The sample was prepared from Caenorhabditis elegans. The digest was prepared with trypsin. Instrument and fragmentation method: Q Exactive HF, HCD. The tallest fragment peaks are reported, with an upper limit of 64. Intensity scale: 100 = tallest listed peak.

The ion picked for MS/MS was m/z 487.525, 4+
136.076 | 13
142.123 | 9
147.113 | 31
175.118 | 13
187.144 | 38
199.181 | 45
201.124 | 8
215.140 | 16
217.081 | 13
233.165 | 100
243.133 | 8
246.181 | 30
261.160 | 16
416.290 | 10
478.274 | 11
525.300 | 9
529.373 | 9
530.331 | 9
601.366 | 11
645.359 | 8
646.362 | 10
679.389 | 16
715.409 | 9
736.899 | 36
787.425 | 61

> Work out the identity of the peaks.
y(1)+ 147.113, internal LT-CO 187.144, internal LT 215.140, internal TD 217.081, a(2)+ 233.165, internal EI 243.133, y(2)+ 246.181, b(2)+ 261.160, y(4)+ 416.290, y(5)+ 529.373, y(12)++ 679.389, y(13)++ 736.899, y(14)++ 787.425

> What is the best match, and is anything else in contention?
* FLLTDEGQKKEEIGLVK, 99%

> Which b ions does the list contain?
b2.

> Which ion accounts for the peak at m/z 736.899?
Ion: y(13)++. m/z: 736.899. Corresponds to the last 13 residues (DEGQKKEEIGLVK), charge 2+.

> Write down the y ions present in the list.
y1, y2, y4, y5, y12, y13 and y14.

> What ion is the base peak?
The signal at m/z 233.165 is annotated a(2)+: the first 2 residues (FL), charge 1+, minus CO.